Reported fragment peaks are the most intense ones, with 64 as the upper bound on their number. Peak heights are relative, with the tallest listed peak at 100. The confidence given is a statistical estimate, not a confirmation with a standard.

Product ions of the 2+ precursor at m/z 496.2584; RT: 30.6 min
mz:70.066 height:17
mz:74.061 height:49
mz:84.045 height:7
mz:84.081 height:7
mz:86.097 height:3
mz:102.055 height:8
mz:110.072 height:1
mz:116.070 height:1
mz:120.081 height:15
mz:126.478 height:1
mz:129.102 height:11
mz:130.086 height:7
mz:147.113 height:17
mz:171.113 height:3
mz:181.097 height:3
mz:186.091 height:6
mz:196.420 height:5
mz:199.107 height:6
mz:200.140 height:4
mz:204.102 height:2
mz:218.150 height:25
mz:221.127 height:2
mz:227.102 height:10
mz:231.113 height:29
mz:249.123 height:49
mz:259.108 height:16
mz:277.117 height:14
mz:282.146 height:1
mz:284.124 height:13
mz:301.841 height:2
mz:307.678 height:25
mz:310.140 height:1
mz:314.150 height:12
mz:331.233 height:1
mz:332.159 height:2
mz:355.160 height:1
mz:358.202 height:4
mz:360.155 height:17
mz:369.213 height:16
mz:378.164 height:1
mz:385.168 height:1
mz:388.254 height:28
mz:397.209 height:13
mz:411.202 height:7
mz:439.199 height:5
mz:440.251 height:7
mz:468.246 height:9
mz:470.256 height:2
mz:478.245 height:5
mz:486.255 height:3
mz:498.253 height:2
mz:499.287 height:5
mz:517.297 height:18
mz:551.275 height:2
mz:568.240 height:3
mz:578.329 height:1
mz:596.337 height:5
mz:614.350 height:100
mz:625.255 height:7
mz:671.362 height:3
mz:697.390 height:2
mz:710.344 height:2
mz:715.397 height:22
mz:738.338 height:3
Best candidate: EFTPEGIAK
Posterior probability: 0.99
Competing matches: none found
Calculated monoisotopic mass: 990.5022 Da
Precursor mass error: +0.0 ppm
Explained intensity: 80%
Bond coverage: 7 of 8
From protein: Transketolase (SMACR_04018, A0A8S8ZPE7)
Residues: 651-659
Taxon: Sordaria macrospora
Measured neutral mass: 990.502 Da
Specificity: one end was not made by the enzyme
Stretches of unproven order: E1-F2
Fragment annotation: 614.35 y6 | 74.06 imm(T) | 249.12 a2 | 388.25 y4 | 307.68 y6++ | 218.15 y2 | 715.40 y7 | 517.30 y5 | 147.11 y1 | 70.07 imm(P) | 360.16 b3-H2O | 259.11 b2-H2O | 120.08 imm(F) | 277.12 b2 | 397.21 int. PEGI | 284.12 int. PEG | 129.10 y1-H2O | 227.10 int. PE | 468.25 int. PEGIA | 102.06 a1 | 84.05 imm(E-H2O) | 130.09 y1-NH3 | 84.08 imm(K-NH3) | 199.11 int. TP | 499.29 y5-H2O | 596.34 y6-H2O | 358.20 y7++ | 200.14 y2-H2O | 86.10 imm(L/I) | 171.11 int. GI | 181.10 int. TP-H2O | 697.39 y7-H2O | 331.23 y3 | 385.17 int. TPEG | 378.16 b3

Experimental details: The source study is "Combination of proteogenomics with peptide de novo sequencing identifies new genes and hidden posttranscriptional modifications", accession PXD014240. Species sampled: Sordaria macrospora. Sample conditions: strain: R19027 (wild type); genotype: wild type; genome: PRJNA391581; material: mycelium; time: 7 days; medium: BMM liquid medium; method: trypsin digestion, pH 8. The sample was digested using trypsin.